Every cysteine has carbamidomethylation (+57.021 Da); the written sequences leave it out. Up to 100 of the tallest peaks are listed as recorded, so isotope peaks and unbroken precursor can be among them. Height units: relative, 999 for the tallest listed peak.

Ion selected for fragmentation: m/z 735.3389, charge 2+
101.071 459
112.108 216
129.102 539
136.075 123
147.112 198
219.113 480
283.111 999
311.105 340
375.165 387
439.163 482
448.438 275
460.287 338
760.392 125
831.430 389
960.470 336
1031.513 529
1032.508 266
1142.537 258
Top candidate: M(+15.99)YQAEANADQGKK (high)
Elemental formula: C60H96N18O23S | Precursor mass error: +1.1 ppm | Bond coverage: 7 of 12 | Source protein: Ssl1498 family light-harvesting-like protein (Synpcc7942_0577, Q31QR0) | Species: Synechococcus elongatus | Measured neutral mass: 1468.663 Da | Residues the ladder does not order: M1-Y2, N7-D9, Q10-K12
Peak identities: 283.111 (a2), 129.102 (y1-H2O), 1031.513 (y10), 439.163 (b3), 101.071 (Q immonium), 831.430 (y8), 375.165 (b3-CH4SO), 311.105 (b2), 460.287 (y4), 960.470 (y9), 1032.508 (y10 13C), 1142.537 (y11-NH3), 147.112 (y1), 760.392 (y7), 136.075 (Y immonium)

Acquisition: This one is from Synechococcus elongatus PCC 7942 = FACHB-805. Proteins were subjected to digestion with trypsin. Data acquired on Q Exactive.